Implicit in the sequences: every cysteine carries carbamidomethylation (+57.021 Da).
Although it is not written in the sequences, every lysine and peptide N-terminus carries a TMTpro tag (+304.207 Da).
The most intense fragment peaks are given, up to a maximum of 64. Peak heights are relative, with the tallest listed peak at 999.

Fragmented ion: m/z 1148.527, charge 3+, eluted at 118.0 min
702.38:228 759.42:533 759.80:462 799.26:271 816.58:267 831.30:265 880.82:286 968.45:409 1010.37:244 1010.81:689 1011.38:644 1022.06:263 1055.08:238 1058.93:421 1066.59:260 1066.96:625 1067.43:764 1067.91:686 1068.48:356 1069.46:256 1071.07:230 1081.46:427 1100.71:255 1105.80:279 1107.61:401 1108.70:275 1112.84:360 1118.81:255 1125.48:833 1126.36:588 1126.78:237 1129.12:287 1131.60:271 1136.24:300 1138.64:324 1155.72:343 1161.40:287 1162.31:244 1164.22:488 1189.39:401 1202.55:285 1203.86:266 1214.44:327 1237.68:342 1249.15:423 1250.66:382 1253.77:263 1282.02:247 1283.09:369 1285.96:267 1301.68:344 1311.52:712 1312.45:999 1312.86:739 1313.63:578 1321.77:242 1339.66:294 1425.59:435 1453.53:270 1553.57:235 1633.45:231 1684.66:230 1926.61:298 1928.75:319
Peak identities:
mz,ion
1011.38,y8
1068.48,y9 +G
1125.48,y10 +G
1311.52,y11 +W
1553.57,y13 +EI
1684.66,y14 +M
702.38,b3 +SYF
831.30,b4 +E
968.45,b5 +H
1081.46,b6 +I
1138.64,b7 +G
759.42,b10^2+ +TYD
816.58,b11^2+ +N
1010.81,b14^2+ +QME
1067.43,b15^2+ +I
1282.02,b19^2+
1069.46,y9 isotope
1126.36,y10 isotope
Sequence: SYFEHIGTYDNQMEIWGGENVEMSFR
Probability: 99%
Mods: only the fixed ones
Molecular formula: C147[13C]7H220N36[15N]2O48S2
Theoretical neutral mass: 3442.5559 Da
Neutral mass: 3442.559 Da

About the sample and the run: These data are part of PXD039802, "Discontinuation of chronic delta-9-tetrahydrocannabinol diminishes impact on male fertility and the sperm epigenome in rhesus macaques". This one is from Macaca mulatta. Experimental condition: run type: fraction series; material: seminal fluid; mixed conditions: pre-THC, moderate THC, heavy THC and post-discontinuation samples plus pooled reference. The protease used was trypsin. The instrument was Orbitrap Fusion. MS2 resolution: low (0.5 m/z tolerance).